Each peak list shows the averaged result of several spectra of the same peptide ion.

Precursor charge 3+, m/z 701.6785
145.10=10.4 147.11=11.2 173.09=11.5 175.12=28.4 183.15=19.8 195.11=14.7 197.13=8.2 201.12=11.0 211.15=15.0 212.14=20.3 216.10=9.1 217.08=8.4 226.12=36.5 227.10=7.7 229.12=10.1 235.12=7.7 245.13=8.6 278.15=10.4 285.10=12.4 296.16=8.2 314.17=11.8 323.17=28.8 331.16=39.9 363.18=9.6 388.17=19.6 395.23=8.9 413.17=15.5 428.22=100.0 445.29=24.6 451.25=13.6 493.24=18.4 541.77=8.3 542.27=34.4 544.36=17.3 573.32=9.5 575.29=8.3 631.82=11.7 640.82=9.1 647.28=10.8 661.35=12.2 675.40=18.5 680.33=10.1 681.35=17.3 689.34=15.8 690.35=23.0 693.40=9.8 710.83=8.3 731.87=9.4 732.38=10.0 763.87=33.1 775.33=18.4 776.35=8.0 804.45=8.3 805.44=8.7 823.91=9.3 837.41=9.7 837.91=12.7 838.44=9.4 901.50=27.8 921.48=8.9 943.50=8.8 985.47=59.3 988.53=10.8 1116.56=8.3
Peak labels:
m/z 175.12: y1
m/z 445.29: y4
m/z 544.36: y5
m/z 675.40: y6
m/z 804.45: y7
m/z 901.50: y8
m/z 451.25: y8 2+
m/z 988.53: y9
m/z 823.91: y15 2+
m/z 229.12: b2
m/z 201.12: a2
Proposed sequence: AT(prop)IDGLENMNSPEMVAAKR, confident
Mods: propionylation on T2
Calculated mass: 2102.0136 Da
Share of listed intensity explained: 17%
Organism: Escherichia coli
Order not shown by the fragments: A1-T2, I3-D4, G5-N10, A16-K18

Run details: Species of origin: Escherichia coli. Fragmentation | HCD.